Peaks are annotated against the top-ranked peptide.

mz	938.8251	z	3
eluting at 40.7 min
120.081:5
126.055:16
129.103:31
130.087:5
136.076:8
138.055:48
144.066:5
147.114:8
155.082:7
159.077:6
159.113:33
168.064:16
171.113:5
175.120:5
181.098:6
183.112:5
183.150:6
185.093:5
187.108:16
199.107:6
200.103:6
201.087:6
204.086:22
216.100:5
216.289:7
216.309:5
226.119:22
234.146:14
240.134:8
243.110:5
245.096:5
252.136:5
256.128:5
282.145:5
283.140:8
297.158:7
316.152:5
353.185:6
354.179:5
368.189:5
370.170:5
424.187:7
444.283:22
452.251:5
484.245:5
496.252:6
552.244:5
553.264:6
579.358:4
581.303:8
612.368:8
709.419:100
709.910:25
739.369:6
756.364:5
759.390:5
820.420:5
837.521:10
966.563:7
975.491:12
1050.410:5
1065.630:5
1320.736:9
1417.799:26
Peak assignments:
- 147.114: y_1
- 234.146: y_2
- 444.283: y_4
- 612.368: y_6
- 709.419: y_7
- 837.521: y_8
- 966.563: y_9
- 1065.630: y_10
- 1320.736: y_13
- 1417.799: y_14
- 187.108: b_2
- 316.152: b_3
- 756.364: b_8
- 129.103: y_1-18
- 130.087: y_1-17
- 159.113: a_2
- 243.110: int. NAG
- 256.128: int. GTP
- 282.145: int. PPS
- 283.140: int. GPQ
- 297.158: int. PQA
- 353.185: int. GTPP
- 354.179: int. GPQA
- 370.170: int. SGPQ
- 452.251: int. EKPP
- 484.245: int. PSAVE
- 496.252: int. PQAAQ
Suggested sequence: SVESGPQAAQVNAGTPPSAVEKPPAPISK
Conf.: 90%
Calculated mass: 2813.4559 Da
Bonds covered: 13 of 28
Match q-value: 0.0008
Stretches of unproven order: S1-V2, S4-A8, A9-T15, P17-A19, P24-A25, P26-I27

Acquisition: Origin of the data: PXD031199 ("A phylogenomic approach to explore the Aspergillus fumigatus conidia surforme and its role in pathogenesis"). Trypsin shaving of 1e9 conidia for 5 min at 37 C, filtered, acidified, dried; nanoLC (C18, 90 min gradient) on Q Exactive HF, Top15 DDA, positive mode. The sample: material: conidial surface peptides (trypsin shaving); medium: potato dextrose agar. Enzyme used for proteolysis: trypsin. The mass spectrometer used for acquisition was Q Exactive HF.